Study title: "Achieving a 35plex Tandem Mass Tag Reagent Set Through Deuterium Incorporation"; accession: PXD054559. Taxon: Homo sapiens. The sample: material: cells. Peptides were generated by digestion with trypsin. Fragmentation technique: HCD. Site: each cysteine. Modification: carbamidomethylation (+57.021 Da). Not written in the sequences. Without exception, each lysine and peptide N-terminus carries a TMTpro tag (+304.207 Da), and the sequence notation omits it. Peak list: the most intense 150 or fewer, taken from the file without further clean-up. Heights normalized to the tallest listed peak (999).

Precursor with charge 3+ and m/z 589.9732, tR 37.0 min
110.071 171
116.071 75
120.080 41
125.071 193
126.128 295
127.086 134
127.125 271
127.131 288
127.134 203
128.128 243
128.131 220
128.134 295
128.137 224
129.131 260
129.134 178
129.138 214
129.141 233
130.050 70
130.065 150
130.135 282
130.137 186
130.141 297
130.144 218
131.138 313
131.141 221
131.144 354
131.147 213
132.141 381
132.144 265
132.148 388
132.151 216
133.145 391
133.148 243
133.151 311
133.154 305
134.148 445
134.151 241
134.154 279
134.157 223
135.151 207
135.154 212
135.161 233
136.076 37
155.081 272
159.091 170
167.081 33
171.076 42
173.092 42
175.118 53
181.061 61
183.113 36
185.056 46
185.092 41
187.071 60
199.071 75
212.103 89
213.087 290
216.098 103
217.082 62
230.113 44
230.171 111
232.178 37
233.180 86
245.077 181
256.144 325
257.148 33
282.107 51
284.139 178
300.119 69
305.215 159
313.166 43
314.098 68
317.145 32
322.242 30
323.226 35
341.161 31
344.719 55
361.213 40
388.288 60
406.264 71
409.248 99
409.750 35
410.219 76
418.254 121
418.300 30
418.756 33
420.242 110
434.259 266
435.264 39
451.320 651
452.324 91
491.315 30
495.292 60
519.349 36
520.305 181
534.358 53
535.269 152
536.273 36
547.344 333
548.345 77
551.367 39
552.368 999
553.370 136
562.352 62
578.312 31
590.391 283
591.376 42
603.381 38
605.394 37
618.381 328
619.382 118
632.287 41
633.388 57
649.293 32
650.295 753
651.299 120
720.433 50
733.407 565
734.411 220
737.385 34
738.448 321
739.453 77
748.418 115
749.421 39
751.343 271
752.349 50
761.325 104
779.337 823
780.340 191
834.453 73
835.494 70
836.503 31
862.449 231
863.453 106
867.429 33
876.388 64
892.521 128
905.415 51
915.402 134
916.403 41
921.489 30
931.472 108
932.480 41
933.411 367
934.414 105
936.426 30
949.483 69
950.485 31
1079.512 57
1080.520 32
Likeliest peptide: DDDEPGPWTK - high
Mods: only the fixed ones | Formula: C66[13C]14H120N14[15N]4O26 | Monoisotopic mass: 1766.8972 Da | Matched intensity: 73% | Bonds covered: 9 of 9 | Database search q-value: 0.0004 | Source protein: E3 ubiquitin-protein ligase UHRF1 (UHRF1, Q96T88) | Residues: 583-592 | Protein's organism: Homo sapiens | Observed mass: 1766.898 Da
What each peak is:
y2 552.368
b4 779.337
b3 650.295
y1 451.320
reporter ion 134.148
reporter ion 133.145
reporter ion 132.148
reporter ion 132.141
b6 933.411
reporter ion 131.144
internal PW-CO 256.144
y3 738.448
reporter ion 131.138
reporter ion 133.151
reporter ion 133.154
reporter ion 130.141
reporter ion 126.128
reporter ion 128.134
reporter ion 127.131
reporter ion 130.135
reporter ion 134.154
internal PG 155.081
reporter ion 127.125
a4 751.343
reporter ion 132.144
reporter ion 129.131
reporter ion 128.128
reporter ion 133.148
reporter ion 134.151
reporter ion 135.161
reporter ion 129.141
reporter ion 128.137
reporter ion 134.157
reporter ion 131.141
reporter ion 128.131
reporter ion 130.144
reporter ion 132.151
reporter ion 129.138
reporter ion 131.147
reporter ion 135.154
reporter ion 135.151
reporter ion 127.134
b4 iso1 780.340
reporter ion 130.137
internal DE 245.077
reporter ion 129.134
internal PW 284.139
immonium W 159.091
tag ion 305.215
b2 535.269
y2 iso1 553.370
b6-H2O 915.402
internal PG-CO 127.086
y5 892.521
y4^2+ 418.254
b3 iso1 651.299
b1 420.242
b6 iso1 934.414
b4-H2O 761.325
y4-H2O^2+ 409.248
y1 iso1 452.324
y3 iso1 739.453
y4 835.494
b5 876.388
internal DE-CO 217.082
y6^2+ 495.292
y2-H2O 534.358
a6 905.415
a4 iso1 752.349
y3-H2O 720.433
b3-H2O 632.287
b6-H2O iso1 916.403
y3-NH3^2+ 361.213
b2 iso1 536.273
y4-H2O^2+ iso1 409.750
y4^2+ iso1 418.756
internal PW-CO iso1 257.148
internal GPW 341.161
y4 iso1 836.503